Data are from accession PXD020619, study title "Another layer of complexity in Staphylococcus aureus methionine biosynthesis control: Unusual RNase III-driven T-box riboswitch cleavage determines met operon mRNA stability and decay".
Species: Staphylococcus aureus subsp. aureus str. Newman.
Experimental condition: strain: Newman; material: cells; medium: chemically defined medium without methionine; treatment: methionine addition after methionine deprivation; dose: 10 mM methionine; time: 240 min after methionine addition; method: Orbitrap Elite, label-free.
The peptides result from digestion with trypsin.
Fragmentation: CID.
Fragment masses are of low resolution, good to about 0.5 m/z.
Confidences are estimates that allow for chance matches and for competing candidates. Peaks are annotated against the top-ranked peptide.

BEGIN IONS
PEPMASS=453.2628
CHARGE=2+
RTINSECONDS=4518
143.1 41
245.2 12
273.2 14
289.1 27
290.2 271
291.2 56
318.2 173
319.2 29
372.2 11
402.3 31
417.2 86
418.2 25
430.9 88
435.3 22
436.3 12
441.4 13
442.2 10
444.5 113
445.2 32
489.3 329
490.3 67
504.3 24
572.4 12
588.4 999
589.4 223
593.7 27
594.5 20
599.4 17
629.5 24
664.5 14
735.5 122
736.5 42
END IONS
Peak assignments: 289.1 y2 +NR | 402.3 y3 +L | 489.3 y4 +S | 588.4 y5 +V | 735.5 y6 +F | 318.2 b2 +[+57.0215]-LF | 417.2 b3 +V | 504.3 b4 +S | 143.1 a1 | 290.2 a2 | 444.5 p-H2O²⁺ | 418.2 b3 iso1 | 490.3 y4 iso1 | 589.4 y5 iso1 | 736.5 y6 iso1
Candidate sequences:
#1 [+57.0215]-LFVSLNR 85%
PTMs: carbamidomethylation on the N-terminus | Elemental formula: C41H68N12O11 | Theoretical neutral mass: 904.5131 Da | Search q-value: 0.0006 | Precursor neutral mass: 904.511 Da | Order taken from the database: N6-R7